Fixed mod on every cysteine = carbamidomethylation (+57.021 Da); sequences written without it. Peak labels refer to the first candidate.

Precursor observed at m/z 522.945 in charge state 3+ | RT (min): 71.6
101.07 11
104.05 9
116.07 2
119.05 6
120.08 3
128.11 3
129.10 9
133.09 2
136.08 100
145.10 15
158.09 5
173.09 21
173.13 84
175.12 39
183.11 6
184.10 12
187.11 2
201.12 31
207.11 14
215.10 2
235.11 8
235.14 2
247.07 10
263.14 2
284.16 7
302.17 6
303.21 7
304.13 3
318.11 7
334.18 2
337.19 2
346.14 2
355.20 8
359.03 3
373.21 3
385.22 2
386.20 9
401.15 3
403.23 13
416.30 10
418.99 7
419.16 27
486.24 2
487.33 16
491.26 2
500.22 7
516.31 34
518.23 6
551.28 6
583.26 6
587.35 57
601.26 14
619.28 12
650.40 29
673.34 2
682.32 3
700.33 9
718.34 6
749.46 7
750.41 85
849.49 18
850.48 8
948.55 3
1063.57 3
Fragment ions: 104.05 imm M, 136.08 imm Y, 145.10 internal TA-28, 158.09 y1-17, 173.09 internal TA, 173.13 a2, 175.12 y1, 183.11 b2-18, 187.11 internal DV-28, 201.12 b2, 207.11 internal YA-28, 215.10 internal DV, 235.11 internal YA, 235.14 internal VY-28, 247.07 internal MD, 263.14 internal VY, 284.16 b3-18, 302.17 b3, 304.13 internal TAM, 318.11 internal AMD, 334.18 internal VYA, 346.14 internal MDV, 355.20 b4-18, 373.21 b4, 385.22 y2-18, 386.20 y2-17, 403.23 y2, 419.16 internal TAMD, 486.24 b5-18, 516.31 y3, 587.35 y4, 601.26 b6-18, 619.28 b6, 700.33 b7-18, 718.34 b7, 750.41 y5, 849.49 y6, 948.55 y7
Top hit: TVTAMDVVYALK[+100.0160]R
How sure: 0.90
Mods: succinylation on K12 | Intensity explained: 80% | Cleavages seen: 10 of 12

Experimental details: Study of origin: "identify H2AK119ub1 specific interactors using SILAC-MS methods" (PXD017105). Taxon: Homo sapiens. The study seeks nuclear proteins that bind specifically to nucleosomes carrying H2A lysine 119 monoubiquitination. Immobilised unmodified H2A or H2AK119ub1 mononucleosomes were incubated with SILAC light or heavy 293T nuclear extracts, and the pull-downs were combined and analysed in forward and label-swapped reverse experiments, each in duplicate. The sample: strain: HEK293T; material: nuclear extract pull-down; extract: mononucleosome pull-down, in-gel digest; bait: H2AK119ub1 mononucleosome and unmodified H2A mononucleosome mixed. The protease here was trypsin. Fragmentation: HCD; instrument: Q Exactive.